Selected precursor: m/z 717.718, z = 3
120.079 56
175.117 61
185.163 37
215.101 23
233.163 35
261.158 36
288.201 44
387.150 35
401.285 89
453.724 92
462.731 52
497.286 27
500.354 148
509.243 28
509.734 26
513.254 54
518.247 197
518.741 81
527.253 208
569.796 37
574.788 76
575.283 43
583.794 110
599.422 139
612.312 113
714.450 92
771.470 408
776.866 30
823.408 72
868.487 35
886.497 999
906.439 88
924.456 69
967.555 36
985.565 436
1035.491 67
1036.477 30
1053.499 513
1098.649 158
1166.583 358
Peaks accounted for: 120.08 is immonium F | 175.12 is y1+ | 215.10 is internal VD | 233.16 is a2+ | 261.16 is b2+ | 288.20 is y2+ | 387.15 is internal VDGD | 401.29 is y3+ | 453.72 is b8-H2O++ | 462.73 is b8++ | 497.29 is b4+ | 500.35 is y4+ | 518.25 is b9-H2O++ | 518.74 is b9-NH3++ | 527.25 is b9++ | 574.79 is b10-H2O++ | 575.28 is b10-NH3++ | 583.79 is b10++ | 599.42 is y5+ | 612.31 is b5+ | 714.45 is y6+ | 771.47 is y7+ | 776.87 is b14++ | 823.41 is b7+ | 868.49 is y8-H2O+ | 886.50 is y8+ | 906.44 is b8-H2O+ | 924.46 is b8+ | 967.56 is y9-H2O+ | 985.57 is y9+ | 1035.49 is b9-H2O+ | 1036.48 is b9-NH3+ | 1053.50 is b9+ | 1098.65 is y10+ | 1166.58 is b10+
ID: FLVHDPNTELVDGDVVLIR (0.99)
Residues the ladder does not order: F1-L2, V3-H4, P6-N7

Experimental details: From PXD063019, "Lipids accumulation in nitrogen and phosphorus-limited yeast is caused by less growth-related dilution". Organisms in this study: Yarrowia lipolytica and Rhodotorula toruloides. Recorded for this sample: strain: IFO0880; material: cells; method: label-free data-dependent acquisition, Orbitrap Fusion Lumos. Digest: trypsin. Fragmentation | HCD.